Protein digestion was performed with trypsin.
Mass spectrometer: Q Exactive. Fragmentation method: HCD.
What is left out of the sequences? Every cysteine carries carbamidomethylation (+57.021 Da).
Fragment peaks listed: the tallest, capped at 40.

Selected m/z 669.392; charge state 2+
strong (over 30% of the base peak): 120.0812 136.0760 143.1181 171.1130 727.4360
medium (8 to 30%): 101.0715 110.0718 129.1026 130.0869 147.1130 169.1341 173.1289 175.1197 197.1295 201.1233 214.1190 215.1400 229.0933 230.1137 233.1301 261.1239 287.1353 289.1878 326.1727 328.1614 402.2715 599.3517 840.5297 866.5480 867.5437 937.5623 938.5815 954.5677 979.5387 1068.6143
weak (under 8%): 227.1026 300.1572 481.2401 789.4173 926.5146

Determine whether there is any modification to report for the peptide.
No modification to report.

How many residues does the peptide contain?
Its length is 13 residues.

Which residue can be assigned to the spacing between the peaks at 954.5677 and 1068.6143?
Difference 114.0466, in line with asparagine (N) (residue mass 114.0429).

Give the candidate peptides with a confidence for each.
GIVNNIPEVLAAK
Chance of being right: 0.99

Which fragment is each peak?
129.1026 -> y1-H2O | 130.0869 -> y1-NH3 | 143.1181 -> a2 | 147.1130 -> y1 | 171.1130 -> b2 | 201.1233 -> y2-NH3 | 214.1190 -> VN internal | 227.1026 -> PE internal | 229.0933 -> NN internal | 289.1878 -> y3 | 326.1727 -> PEV internal | 328.1614 -> VNN internal | 402.2715 -> y4 | 481.2401 -> b5-NH3 | 727.4360 -> y7 | 954.5677 -> y9 | 1068.6143 -> y10

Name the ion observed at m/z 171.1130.
The identity of the m/z 171.1130 peak is b2: the first 2 residues (GI), charge 1+.

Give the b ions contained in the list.
b2.

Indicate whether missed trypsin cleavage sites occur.
The peptide contains none.

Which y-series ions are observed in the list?
y1, y3, y4, y7, y9 and y10.